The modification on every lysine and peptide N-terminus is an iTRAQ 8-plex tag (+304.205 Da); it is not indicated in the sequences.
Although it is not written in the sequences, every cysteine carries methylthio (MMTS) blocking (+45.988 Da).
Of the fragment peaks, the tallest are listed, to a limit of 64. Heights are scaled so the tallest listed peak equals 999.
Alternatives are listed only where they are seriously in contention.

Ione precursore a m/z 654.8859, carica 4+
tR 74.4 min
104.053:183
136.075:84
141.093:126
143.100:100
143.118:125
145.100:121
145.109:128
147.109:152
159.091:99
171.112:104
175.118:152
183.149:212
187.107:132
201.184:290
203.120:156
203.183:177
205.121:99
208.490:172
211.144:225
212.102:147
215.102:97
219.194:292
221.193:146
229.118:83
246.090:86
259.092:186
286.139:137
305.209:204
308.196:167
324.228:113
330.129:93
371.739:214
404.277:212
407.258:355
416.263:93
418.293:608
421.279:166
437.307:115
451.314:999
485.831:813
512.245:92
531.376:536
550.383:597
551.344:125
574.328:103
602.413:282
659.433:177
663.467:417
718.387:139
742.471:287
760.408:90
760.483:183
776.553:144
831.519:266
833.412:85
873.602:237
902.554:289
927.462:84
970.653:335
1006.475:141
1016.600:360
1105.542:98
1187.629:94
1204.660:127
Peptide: IIAGTAANMGIDVDPPILVK
Est. probability: 0.99
Theoretical neutral mass: 2615.5182 Da
Cleavages seen: 15 of 19
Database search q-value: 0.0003
Fragment matches: 451.314 (y1) | 550.383 (y2) | 663.467 (y3) | 776.553 (y4) | 873.602 (y5) | 437.307 (y5^2) | 970.653 (y6) | 485.831 (y6^2) | 418.293 (b1) | 531.376 (b2) | 602.413 (b3) | 659.433 (b4) | 760.483 (b5) | 831.519 (b6) | 902.554 (b7) | 1016.600 (b8) | 1204.660 (b10) | 742.471 (b5-H2O) | 1187.629 (b10-NH3) | 143.118 (GI-CO internal) | 171.112 (GI internal) | 183.149 (PI-CO internal) | 187.107 (DV-CO internal) | 211.144 (PI internal) | 215.102 (DV internal) | 229.118 (ID internal) | 246.090 (NM internal) | 286.139 (GID internal) | 308.196 (PPI internal) | 324.228 (PIL internal) | 330.129 (DVD internal) | 421.279 (PPIL internal) | 104.053 (Imm-M) | 305.209 (tag ion)

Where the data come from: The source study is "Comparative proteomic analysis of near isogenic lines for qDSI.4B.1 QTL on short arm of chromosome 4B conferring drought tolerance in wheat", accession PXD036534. The sample comes from Triticum aestivum. Conditions of this sample: strain: near-isogenic line pair qDSI.4B.1-8; material: flag leaf; time: 7 days after anthesis; fraction: 8. Digestion protease: trypsin. For these measurements the instrument was Q Exactive HF.